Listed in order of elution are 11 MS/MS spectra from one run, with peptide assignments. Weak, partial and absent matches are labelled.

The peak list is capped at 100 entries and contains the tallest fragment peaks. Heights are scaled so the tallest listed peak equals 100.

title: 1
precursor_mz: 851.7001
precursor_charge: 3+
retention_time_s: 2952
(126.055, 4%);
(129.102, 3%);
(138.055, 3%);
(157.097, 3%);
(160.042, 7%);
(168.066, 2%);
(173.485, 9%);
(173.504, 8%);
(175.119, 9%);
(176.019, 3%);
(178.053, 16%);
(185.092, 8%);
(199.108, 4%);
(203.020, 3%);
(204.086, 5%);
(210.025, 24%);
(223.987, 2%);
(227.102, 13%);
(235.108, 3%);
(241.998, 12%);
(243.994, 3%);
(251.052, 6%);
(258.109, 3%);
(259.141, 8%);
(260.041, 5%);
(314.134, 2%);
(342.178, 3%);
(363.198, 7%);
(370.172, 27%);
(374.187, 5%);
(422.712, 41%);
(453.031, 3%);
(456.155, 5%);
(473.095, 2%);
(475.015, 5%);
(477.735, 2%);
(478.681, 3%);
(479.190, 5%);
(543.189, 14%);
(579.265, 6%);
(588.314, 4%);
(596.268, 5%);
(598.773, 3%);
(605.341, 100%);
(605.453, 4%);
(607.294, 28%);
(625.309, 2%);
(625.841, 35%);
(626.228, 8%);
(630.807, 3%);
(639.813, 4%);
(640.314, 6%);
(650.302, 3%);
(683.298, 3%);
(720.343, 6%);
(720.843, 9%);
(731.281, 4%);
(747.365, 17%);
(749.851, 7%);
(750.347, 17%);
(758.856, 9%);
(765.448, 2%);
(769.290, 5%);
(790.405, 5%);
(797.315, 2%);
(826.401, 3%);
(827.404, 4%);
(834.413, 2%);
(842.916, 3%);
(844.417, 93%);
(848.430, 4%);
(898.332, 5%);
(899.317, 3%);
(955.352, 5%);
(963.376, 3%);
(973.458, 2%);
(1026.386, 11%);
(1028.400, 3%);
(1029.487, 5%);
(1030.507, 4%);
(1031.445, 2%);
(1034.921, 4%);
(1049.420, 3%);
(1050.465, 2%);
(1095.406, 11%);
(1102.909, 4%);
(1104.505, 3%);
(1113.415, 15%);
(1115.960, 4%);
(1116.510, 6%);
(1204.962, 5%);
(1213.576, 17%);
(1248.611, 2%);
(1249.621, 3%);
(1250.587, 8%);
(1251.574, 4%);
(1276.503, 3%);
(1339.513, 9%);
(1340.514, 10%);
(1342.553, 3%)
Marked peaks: 175.119: y1 +R | 363.198: y3 +ST | 579.265: y5 +TD | 650.302: y6 +A | 747.365: y7 +P | 374.187: y7^2+ | 844.417: y8 +P | 422.712: y8^2+ | 1029.487: y10 +GQ | 1116.510: y11 +S | 1213.576: y12 +P | 607.294: y12^2+ | 720.343: y14^2+ +PE | 899.317: b7 | 478.681: b8^2+ +G | 1340.514: b12 | 259.141: y2-17 | 826.401: y8-18 | 827.404: y8-17 | 477.735: y9-18^2+ | 598.773: y12-17^2+ | 963.376: b9-64 | 1276.503: b12-64 | 258.109: int EGA | 314.134: int SPE | 370.172: int PSGQ | 596.268: int PEPSGQ | 720.843: y14^2+ M+1
Hits:
- (carb)-M(ox)EHSPEEGASPEPSGQPPATDSTR | 70%
Measured neutral mass: 2552.078 Da

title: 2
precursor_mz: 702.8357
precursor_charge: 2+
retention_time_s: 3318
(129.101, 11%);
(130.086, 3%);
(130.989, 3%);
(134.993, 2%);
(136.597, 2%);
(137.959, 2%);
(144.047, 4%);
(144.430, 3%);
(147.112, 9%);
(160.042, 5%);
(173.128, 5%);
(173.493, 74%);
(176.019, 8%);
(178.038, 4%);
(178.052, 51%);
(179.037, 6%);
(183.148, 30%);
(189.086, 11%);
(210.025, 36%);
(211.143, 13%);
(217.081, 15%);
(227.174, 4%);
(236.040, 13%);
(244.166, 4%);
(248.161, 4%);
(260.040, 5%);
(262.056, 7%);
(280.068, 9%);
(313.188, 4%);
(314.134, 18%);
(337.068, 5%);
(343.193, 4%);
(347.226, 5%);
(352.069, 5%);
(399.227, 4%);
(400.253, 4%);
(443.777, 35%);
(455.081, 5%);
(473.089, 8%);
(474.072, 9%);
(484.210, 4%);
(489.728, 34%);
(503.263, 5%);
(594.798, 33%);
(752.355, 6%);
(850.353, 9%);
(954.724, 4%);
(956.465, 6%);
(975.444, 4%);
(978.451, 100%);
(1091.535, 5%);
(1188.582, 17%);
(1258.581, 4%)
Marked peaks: 147.112: y1 +K | 400.253: y4 +GPV | 752.355: y7 +SNE(na) | 978.451: y9 +PE | 489.728: y9^2+ | 1091.535: y10 +I | 1188.582: y11 +P | 594.798: y11^2+ | 217.081: b2 +SE | 314.134: b3 +P | 129.101: y1-18 | 130.086: y1-17 | 189.086: a2
Hits:
- SEPIPESNEGPVK, carrying a sodium ion in place of a proton (+21.982 Da) at an undetermined site | 90%
Species: Mus musculus; Measured neutral mass: 1403.657 Da

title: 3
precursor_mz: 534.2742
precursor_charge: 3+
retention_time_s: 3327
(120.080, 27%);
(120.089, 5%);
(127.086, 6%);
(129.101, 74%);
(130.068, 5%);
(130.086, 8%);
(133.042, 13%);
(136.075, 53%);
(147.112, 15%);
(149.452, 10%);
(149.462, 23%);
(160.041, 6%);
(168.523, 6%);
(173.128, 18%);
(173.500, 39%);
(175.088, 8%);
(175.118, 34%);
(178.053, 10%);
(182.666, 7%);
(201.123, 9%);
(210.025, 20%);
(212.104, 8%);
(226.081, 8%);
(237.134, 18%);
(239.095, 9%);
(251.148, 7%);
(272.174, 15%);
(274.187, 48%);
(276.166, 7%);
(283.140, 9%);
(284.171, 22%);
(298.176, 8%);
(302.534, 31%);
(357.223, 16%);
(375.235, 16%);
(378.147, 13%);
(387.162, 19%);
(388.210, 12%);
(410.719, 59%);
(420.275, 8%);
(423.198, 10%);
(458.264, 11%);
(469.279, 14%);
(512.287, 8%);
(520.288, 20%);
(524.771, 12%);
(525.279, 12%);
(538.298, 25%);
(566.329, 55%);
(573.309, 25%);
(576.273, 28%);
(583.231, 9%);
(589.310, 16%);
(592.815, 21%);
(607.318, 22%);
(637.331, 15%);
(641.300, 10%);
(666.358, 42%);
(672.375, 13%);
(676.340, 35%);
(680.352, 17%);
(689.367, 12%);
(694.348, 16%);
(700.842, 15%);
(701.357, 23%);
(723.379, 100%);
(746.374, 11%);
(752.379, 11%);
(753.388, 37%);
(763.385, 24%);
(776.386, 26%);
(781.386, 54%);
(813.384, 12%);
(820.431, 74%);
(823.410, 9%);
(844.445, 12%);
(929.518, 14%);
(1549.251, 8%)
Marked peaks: 175.118: y1 +R | 276.166: y2 +T | 375.235: y3 +V | 538.298: y4 +Y | 666.358: y6 +GA | 723.379: y7 +G | 820.431: y8 +P | 410.719: y8^2+ | 357.223: b3 +RSL | 520.288: b4 +Y | 607.318: b5 +S | 694.348: b6 +S | 781.386: b7 +S | 589.310: b5-18 | 676.340: b6-18 | 753.388: a7 | 212.104: int PGG | 283.140: int PGGA | 136.075: imm Y
Hits:
- RSLYSSSPGGAYVTR | 99%
Precursor error: +0.2 ppm; Share of listed intensity explained: 40%; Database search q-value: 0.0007; Species: Mus musculus; Measured neutral mass: 1599.801 Da

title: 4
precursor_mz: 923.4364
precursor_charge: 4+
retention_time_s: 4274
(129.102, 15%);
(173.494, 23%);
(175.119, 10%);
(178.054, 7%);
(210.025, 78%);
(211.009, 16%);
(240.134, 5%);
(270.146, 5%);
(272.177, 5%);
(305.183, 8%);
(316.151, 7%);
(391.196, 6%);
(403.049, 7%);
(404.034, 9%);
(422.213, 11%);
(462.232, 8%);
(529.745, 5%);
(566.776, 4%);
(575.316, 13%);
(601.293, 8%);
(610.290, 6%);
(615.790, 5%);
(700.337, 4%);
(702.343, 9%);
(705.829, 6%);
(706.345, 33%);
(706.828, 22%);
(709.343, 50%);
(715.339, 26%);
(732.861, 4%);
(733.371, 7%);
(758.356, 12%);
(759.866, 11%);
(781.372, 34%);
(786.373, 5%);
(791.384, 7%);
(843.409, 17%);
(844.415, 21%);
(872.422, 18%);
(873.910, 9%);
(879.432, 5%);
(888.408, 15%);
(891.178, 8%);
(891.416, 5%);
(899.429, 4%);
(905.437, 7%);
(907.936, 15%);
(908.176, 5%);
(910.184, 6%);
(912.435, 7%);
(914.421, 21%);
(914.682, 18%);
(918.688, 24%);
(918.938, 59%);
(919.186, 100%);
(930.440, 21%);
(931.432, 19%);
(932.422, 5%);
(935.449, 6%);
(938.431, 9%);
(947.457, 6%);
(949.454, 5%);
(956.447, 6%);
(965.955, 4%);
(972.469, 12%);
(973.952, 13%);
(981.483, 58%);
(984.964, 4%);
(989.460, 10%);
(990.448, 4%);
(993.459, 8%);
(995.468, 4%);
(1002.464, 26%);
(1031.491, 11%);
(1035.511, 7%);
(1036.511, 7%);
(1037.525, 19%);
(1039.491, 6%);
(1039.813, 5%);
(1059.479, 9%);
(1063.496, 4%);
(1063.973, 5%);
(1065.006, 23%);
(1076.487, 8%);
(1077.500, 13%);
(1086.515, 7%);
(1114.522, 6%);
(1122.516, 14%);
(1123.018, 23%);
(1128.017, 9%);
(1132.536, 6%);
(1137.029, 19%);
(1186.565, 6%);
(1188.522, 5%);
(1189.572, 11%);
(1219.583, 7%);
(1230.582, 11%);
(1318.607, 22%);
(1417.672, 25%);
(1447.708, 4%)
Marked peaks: 175.119: y1 +R | 391.196: y3 +SE | 462.232: y4 +A | 575.316: y5 +L | 706.345: y6 +M | 843.409: y7 +H | 422.213: y7^2+ | 930.440: y8 +S | 1031.491: y9 +T | 1132.536: y10 +T | 566.776: y10^2+ | 1219.583: y11 +S | 610.290: y11^2+ | 1417.672: y13 +PT | 709.343: y13^2+ | 759.866: y14^2+ +T | 872.422: y17^2+ +GPA | 907.936: y18^2+ +A | 972.469: y19^2+ +E | 1065.006: y21^2+ +GQ | 1122.516: y22^2+ +N(deam) | 1186.565: y23^2+ +K | 791.384: y23^3+ | 1063.496: y31^3+ | 601.293: b5 | 702.343: b6 +T | 888.408: b8 +GE | 989.460: b9 +T | 1076.487: b10 +S | 1189.572: b11 +L | 1318.607: b12 +E | 781.372: b14^2+ +KN(deam) | 873.910: b16^2+ +GQ | 938.431: b17^2+ +E | 973.952: b18^2+ +A | 1002.464: b19^2+ +G | 1086.515: b21^2+ +PA | 1137.029: b22^2+ +T | 758.356: b22^3+ | 995.468: b29^3+ | 912.435: y8-18 | 1114.522: y10-18 | 700.337: y13-18^2+ | 786.373: y15-18^2+ | 899.429: y18-17^2+ | 1059.479: b10-17 | 529.745: b10-18^2+ | 715.339: b13-17^2+ | 993.459: b19-18^2+ | 1077.500: b21-18^2+ | 1128.017: b22-18^2+ | 918.688: precursor-18^4+ | 918.938: precursor-17^4+ | 1230.582: precursor^3+ | 270.146: int PAT | 316.151: int SEV | 844.415: y7 M+1 | 919.186: precursor-17^4+ M+1 | 1123.018: y22^2+ M+1
Hits:
- ERSEVTGETSLEKN(deam)GQEAGPATPTSTTSHMLASER selected as M+1 | 90%
Share of listed intensity explained: 66%; Measured neutral mass: 3689.716 Da (M+1 peak)

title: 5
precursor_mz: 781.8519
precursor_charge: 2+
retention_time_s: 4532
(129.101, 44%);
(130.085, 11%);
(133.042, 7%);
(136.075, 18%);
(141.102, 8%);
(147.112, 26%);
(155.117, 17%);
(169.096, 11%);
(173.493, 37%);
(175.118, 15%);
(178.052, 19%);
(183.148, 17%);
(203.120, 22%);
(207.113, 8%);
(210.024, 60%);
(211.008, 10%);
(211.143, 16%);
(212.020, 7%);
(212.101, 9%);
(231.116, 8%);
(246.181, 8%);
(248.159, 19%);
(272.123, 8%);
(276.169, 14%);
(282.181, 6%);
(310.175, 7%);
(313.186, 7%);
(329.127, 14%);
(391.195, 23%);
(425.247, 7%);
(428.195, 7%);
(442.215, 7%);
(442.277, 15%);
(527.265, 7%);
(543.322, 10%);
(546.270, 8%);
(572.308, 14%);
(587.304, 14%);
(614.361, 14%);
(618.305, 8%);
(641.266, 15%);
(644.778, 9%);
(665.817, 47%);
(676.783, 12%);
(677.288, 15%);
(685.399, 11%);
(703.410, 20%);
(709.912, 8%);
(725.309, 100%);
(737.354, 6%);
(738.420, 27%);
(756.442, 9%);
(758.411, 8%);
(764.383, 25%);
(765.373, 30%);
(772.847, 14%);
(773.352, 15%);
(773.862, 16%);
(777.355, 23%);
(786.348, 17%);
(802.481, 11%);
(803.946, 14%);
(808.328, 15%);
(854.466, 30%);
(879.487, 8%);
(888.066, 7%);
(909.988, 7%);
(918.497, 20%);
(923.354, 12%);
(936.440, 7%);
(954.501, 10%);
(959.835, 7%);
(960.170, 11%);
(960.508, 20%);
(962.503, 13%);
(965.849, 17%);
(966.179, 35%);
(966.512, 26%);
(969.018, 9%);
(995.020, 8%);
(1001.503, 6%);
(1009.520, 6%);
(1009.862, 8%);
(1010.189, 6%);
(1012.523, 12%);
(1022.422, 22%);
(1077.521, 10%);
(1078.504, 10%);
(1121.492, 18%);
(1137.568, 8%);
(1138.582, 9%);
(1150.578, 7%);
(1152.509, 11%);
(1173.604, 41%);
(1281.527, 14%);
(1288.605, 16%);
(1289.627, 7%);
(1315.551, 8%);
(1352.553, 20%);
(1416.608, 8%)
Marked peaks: 147.112: y1 +K | 248.159: y2 +T | 786.348: y7 | 923.354: y8 +D(na) | 1022.422: y9 +V | 1121.492: y10 +V | 1281.527: y11 +C(cam) | 641.266: y11^2+ | 1352.553: y12 +A | 676.783: y12^2+ | 725.309: y13^2+ +P | 211.143: b2 +LP | 282.181: b3 +A | 442.215: b4 +C(cam) | 777.355: b7 +VVD(na) | 1315.551: b12 | 1416.608: b13 +T | 129.101: y1-18 | 130.085: y1-17 | 183.148: a2 | 772.847: precursor-18^2+ | 773.352: precursor-17^2+ | 329.127: int PAC(cam) | 428.195: int PAC(cam)V | 527.265: int PAC(cam)VV | 133.042: imm C(cam) | 136.075: imm Y | 677.288: y12^2+ M+1
Hits:
- LPAC(cam)VVDC(cam)GTGYTK with a sodium ion in place of a proton (+21.982 Da); the site is not settled | 90%
Species: Mus musculus; Measured neutral mass: 1561.689 Da

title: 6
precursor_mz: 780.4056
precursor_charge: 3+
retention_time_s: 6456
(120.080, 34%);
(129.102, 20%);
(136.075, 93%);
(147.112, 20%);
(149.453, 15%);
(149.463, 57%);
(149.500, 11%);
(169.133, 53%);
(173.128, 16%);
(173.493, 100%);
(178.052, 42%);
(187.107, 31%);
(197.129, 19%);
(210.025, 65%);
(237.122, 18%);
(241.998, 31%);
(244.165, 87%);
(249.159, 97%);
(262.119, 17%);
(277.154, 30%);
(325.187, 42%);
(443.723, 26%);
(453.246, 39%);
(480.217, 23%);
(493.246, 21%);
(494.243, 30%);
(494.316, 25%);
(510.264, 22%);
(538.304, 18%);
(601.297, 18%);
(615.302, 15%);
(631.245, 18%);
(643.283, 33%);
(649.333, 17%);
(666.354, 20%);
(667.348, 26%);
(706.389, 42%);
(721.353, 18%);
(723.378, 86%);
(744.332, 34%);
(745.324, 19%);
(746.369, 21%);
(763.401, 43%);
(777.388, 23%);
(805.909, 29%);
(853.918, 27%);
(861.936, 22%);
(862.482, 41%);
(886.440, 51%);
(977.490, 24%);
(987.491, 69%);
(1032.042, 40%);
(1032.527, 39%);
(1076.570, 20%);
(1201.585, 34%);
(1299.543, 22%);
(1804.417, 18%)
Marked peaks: 147.112: y1 +K | 244.165: y2 +P | 494.316: y4 +HI | 666.354: y6 +GD | 723.378: y7 +G | 886.440: y8 +Y | 443.723: y8^2+ | 987.491: y9 +T | 494.243: y9^2+ | 1201.585: y11 +N(deam)V | 601.297: y11^2+ | 777.388: y15^2+ | 805.909: y16^2+ +G | 1032.042: y20^2+ | 277.154: b2 +YI | 129.102: y1-18 | 649.333: y6-17 | 249.159: a2 | 169.133: int PV-28 | 197.129: int PV | 325.187: int PVQ | 453.246: int PVQQ | 510.264: int PVQQG | 136.075: imm Y
Hits:
- YIPVQQGPVGVN(deam)VTYGGDHIPK | 95%
Precursor error: -0.3 ppm; Share of listed intensity explained: 50%; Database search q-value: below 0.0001; Species: Mus musculus; Measured neutral mass: 2338.195 Da

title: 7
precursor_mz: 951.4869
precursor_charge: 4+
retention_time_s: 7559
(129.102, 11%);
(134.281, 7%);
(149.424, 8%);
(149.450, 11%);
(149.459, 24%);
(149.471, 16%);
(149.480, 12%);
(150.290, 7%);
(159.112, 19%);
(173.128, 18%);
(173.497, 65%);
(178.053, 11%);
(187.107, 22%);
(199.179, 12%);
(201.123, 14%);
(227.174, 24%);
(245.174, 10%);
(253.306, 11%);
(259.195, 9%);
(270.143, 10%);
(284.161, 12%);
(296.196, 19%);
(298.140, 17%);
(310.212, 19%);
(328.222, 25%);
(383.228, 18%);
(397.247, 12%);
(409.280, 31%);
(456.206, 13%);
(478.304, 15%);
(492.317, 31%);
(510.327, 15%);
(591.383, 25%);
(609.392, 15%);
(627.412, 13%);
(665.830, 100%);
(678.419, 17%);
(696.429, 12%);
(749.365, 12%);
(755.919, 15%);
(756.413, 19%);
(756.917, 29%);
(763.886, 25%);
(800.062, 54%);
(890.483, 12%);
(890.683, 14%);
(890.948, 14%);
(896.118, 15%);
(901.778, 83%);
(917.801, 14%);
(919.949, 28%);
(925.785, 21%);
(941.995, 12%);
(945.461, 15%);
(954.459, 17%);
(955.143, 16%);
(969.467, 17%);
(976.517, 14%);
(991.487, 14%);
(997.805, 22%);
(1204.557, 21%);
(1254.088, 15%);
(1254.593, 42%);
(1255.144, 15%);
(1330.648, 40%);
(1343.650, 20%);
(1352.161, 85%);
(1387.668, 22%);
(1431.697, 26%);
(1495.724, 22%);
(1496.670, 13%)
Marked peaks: 749.365: y6 | 1330.648: y11 | 665.830: y11^2+ | 763.886: y13^2+ +PV | 1204.557: y21^2+ | 1254.088: y22^2+ +V | 1352.161: y24^2+ +PV | 901.778: y24^3+ | 1387.668: y25^2+ +A | 954.459: y26^3+ +S | 1495.724: y27^2+ +E | 227.174: b2 +LL | 328.222: b3 +T | 627.412: b6 +VTV | 129.102: y1-18 | 1343.650: y24-17^2+ | 310.212: b3-18 | 409.280: b4-18 | 510.327: b5-18 | 609.392: b6-18 | 696.429: b7-18 | 199.179: a2 | 159.112: int VS-28 | 173.128: int TV-28 | 187.107: int VS | 201.123: int TV | 296.196: int PVV | 1254.593: y22^2+ M+1
Hits:
- LLTVTVSVESAPVVENDIHN(deam)GTPVPQENIKEEESK | 75%
- LLTVTVSVESAPVVEN(deam)DIHNGTPVPQENIKEEESK | 15%
Species: Mus musculus; Measured neutral mass: 3801.918 Da

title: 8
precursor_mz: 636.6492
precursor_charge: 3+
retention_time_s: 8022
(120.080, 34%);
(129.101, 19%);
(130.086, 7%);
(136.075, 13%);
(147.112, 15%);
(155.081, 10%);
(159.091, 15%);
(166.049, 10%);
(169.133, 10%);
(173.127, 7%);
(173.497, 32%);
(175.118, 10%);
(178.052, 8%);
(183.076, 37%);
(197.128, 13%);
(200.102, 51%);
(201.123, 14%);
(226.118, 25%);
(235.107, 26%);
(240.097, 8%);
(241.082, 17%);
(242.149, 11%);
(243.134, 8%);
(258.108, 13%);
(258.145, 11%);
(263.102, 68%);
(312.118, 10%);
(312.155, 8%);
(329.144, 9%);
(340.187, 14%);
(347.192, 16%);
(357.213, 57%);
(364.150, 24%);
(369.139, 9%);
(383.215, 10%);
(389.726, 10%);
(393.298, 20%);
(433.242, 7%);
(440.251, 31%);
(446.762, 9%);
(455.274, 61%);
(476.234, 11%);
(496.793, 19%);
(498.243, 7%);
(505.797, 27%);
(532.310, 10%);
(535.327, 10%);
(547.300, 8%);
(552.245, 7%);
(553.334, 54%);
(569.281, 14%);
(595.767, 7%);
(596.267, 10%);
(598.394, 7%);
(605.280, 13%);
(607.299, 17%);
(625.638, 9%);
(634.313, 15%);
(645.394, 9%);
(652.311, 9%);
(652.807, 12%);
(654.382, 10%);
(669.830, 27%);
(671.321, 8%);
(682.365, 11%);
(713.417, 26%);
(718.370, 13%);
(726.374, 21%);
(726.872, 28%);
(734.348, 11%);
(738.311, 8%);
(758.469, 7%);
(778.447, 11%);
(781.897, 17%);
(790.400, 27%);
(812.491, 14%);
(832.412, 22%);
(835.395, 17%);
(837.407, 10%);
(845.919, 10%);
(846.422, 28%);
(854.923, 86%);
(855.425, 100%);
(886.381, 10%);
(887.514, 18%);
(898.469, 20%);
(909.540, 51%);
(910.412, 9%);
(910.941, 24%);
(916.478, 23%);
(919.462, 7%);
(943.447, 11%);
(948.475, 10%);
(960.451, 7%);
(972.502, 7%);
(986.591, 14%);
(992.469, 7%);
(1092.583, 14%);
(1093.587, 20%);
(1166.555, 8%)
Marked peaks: no ion series assigned
Hits: unidentified
Measured neutral mass: 1906.926 Da

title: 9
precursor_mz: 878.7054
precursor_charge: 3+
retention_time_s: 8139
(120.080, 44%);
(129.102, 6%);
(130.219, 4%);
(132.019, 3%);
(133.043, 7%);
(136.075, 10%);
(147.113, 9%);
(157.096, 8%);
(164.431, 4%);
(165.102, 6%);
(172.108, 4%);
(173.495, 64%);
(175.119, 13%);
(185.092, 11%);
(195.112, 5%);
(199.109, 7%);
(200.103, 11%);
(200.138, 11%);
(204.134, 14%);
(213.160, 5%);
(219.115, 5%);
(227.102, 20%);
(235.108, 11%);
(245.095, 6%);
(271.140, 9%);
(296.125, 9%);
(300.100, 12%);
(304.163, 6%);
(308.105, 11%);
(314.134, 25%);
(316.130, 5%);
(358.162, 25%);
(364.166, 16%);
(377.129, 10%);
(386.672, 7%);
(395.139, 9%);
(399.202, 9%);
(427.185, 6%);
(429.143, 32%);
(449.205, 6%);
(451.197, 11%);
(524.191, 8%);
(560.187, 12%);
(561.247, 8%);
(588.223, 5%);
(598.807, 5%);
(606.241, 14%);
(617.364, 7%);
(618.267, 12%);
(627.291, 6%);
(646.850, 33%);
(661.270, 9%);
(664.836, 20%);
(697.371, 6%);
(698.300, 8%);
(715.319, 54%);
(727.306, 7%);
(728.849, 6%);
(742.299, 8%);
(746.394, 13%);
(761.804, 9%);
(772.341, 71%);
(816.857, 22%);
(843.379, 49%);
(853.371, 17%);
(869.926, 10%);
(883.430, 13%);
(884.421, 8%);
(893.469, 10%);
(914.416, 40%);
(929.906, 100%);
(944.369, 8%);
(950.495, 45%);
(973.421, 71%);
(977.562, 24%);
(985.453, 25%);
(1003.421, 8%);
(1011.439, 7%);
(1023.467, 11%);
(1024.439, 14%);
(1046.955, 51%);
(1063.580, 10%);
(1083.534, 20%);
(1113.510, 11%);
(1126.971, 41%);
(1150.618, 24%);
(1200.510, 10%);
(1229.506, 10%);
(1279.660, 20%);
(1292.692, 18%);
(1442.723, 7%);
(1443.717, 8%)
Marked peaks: 175.119: y1 +R | 304.163: y2 +E | 561.247: y4 +PC(cam) | 618.267: y5 +G | 715.319: y6 +P | 358.162: y6^2+ | 772.341: y7 +G | 386.672: y7^2+ | 843.379: y8 +A | 914.416: y9 +A | 985.453: y10 +A | 1113.510: y11 +Q | 816.857: y16^2+ | 929.906: y18^2+ +PE | 973.421: y19^2+ +S | 1046.955: y20^2+ +F | 1126.971: y21^2+ +C(cam) | 1200.510: y22^2+ +F | 235.108: b2 +FS | 698.300: y6-17 | 364.166: b3-18 | 524.191: b4-18 | 157.096: int SP-28 | 172.108: int AQ-28 | 185.092: int SP | 199.109: int PE-28 | 200.103: int AQ | 227.102: int PE | 271.140: int AQA | 296.125: int SPE-18 | 308.105: int FC(cam) | 314.134: int SPE | 377.129: int SFC(cam)-18 | 395.139: int SFC(cam) | 120.080: imm F | 133.043: imm C(cam)
Hits:
- FSFC(cam)FSPEPEAEAQAAAGPGPC(cam)ER with a sodium ion in place of a proton (+21.982 Da); the site is not settled | 90%
Species: Mus musculus; Measured neutral mass: 2633.094 Da

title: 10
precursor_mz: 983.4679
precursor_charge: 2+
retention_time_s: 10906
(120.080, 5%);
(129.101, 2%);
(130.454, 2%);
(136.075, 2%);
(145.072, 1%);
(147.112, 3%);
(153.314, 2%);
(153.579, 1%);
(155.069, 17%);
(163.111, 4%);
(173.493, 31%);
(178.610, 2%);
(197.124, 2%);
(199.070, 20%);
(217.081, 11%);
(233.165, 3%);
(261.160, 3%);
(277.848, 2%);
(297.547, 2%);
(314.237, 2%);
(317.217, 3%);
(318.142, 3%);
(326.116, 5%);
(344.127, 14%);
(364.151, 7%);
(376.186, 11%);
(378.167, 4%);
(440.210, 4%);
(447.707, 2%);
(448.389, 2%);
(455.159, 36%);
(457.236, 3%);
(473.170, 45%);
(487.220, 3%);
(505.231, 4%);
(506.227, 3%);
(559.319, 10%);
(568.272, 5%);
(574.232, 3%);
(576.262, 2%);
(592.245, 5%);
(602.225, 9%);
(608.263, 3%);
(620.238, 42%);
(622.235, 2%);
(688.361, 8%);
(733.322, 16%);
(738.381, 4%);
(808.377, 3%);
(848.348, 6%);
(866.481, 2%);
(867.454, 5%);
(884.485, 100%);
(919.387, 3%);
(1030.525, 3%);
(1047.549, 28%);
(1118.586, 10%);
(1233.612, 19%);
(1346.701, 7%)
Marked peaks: 147.112: y1 +K | 317.217: y3 +GL | 559.319: y5 +NQ | 688.361: y6 +E | 884.485: y8 +PV | 1047.549: y9 +Y | 1118.586: y10 +A | 1233.612: y11 +D | 1346.701: y12 +L | 344.127: b3 +C(pyrocam)LS | 473.170: b4 +E | 620.238: b5 +F | 733.322: b6 +L | 848.348: b7 +D | 919.387: b8 +A | 129.101: y1-18 | 866.481: y8-18 | 867.454: y8-17 | 1030.525: y9-17 | 738.381: y13-18^2+ | 326.116: b3-18 | 455.159: b4-18 | 602.225: b5-18 | 592.245: a5 | 199.070: int SE-18 | 217.081: int SE | 233.165: int FL-28 | 261.160: int FL | 364.151: int SEF | 376.186: int FLD | 505.231: int EFLD | 568.272: int PVENQ | 120.080: imm F | 136.075: imm Y
Hits:
- C(pyrocam)LSEFLDAYPVENQGLK | 70%
Measured neutral mass: 1964.921 Da

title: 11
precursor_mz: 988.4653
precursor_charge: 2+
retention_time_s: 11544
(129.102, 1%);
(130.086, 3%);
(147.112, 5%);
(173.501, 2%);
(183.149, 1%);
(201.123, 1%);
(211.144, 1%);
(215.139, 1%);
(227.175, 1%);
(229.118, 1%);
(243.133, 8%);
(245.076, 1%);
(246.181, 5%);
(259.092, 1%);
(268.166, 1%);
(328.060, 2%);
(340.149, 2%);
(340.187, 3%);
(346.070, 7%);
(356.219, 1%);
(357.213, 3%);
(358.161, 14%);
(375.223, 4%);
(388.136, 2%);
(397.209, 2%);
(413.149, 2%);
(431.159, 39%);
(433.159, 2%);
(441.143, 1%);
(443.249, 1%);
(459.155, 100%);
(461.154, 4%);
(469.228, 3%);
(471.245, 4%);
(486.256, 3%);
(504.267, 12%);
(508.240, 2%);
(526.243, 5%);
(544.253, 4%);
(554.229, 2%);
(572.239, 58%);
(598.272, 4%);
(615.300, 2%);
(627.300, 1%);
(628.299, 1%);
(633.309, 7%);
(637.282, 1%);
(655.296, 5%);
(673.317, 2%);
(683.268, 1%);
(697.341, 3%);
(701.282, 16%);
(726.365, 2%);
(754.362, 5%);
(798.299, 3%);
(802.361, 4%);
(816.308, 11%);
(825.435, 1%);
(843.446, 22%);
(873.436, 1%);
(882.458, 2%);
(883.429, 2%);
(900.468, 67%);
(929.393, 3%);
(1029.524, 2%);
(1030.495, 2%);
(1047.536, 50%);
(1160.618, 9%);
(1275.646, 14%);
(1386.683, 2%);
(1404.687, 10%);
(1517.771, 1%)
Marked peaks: 147.112: y1 +K | 246.181: y2 +V | 375.223: y3 +E | 504.267: y4 +E | 633.309: y5 +E | 843.446: y7 +PL | 900.468: y8 +G | 1047.536: y9 +F | 1160.618: y10 +I | 1275.646: y11 +D | 1404.687: y12 +E | 1517.771: y13 +L | 346.070: b3 +C(pyrocam)SD | 459.155: b4 +L | 572.239: b5 +L | 701.282: b6 +E | 816.308: b7 +D | 929.393: b8 +I | 129.102: y1-18 | 130.086: y1-17 | 357.213: y3-18 | 486.256: y4-18 | 615.300: y5-18 | 825.435: y7-18 | 882.458: y8-18 | 1029.524: y9-18 | 1386.683: y12-18 | 328.060: b3-18 | 441.143: b4-18 | 554.229: b5-18 | 683.268: b6-18 | 798.299: b7-18 | 431.159: a4 | 183.149: int PL-28 | 201.123: int DL-28 | 211.144: int PL | 215.139: int LE-28 | 227.175: int LL | 229.118: int DL | 243.133: int LE | 245.076: int ED | 259.092: int EE | 268.166: int GPL | 340.149: int LED-18 | 340.187: int PLE | 356.219: int LLE | 358.161: int LED | 388.136: int EEE | 397.209: int GPLE | 469.228: int PLEE | 471.245: int DLLE | 598.272: int PLEEE | 697.341: int PLEEEV
Hits:
- C(pyrocam)SDLLEDIFGPLEEEVK | 70%
Measured neutral mass: 1974.916 Da

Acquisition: The biological material was derived from Mus musculus. Proteins were cut into peptides with trypsin. The mass spectrometer used was Orbitrap Fusion Lumos, with HCD as the fragmentation method.